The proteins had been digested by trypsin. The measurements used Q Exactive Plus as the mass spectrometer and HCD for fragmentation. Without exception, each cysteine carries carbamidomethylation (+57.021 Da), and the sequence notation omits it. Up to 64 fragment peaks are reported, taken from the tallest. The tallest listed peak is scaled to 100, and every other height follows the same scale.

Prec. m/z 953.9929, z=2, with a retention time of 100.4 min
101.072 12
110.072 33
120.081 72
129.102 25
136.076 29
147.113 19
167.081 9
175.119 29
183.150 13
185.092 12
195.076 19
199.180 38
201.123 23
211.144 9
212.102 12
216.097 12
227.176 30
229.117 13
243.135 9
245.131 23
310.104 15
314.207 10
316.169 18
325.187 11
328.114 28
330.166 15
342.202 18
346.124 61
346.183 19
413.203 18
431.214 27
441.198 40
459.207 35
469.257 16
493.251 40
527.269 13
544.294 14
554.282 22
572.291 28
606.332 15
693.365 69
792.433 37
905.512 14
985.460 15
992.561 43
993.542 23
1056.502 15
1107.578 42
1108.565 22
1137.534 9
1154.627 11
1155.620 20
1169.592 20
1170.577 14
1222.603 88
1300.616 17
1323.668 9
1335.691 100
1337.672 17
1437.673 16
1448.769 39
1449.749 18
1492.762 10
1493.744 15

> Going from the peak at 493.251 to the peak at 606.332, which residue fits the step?
Gap 113.081: leucine or isoleucine (L/I), residue mass 113.084.

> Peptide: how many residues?
It has 17 residues.

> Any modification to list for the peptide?
No modification to report.

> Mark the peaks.
* 175.119 = y1+ +R
* 346.183 = y3+ +GN
* 493.251 = y4+ +F
* 606.332 = y5+ +I
* 693.365 = y6+ +S
* 792.433 = y7+ +V
* 905.512 = y8+ +L
* 1107.578 = y10+ +DS
* 1222.603 = y11+ +D
* 1335.691 = y12+ +L
* 1448.769 = y13+ +L
* 346.124 = b3+ +ETD
* 459.207 = b4+ +L
* 572.291 = b5+ +L
* 328.114 = b3-H2O+
* 441.198 = b4-H2O+
* 554.282 = b5-H2O+
* 431.214 = a4+
* 544.294 = a5+
* 199.180 = int LL-CO
* 201.123 = int SL
* 227.176 = int LL
* 229.117 = int DL
* 330.166 = int TDL
* 342.202 = int DLL
* 120.081 = immonium F

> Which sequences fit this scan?
ETDLLLDDSLVSIFGNR
ID confidence: 99%

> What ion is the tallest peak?
m/z 1335.691 corresponds to y12+, i.e. the last 12 residues (LDDSLVSIFGNR), charge 1+.

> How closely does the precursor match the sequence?
Against the calculated m/z of 953.9915, the error is +1.5 ppm.

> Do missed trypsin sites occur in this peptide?
Zero missed sites.

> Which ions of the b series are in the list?
b3, b4 and b5.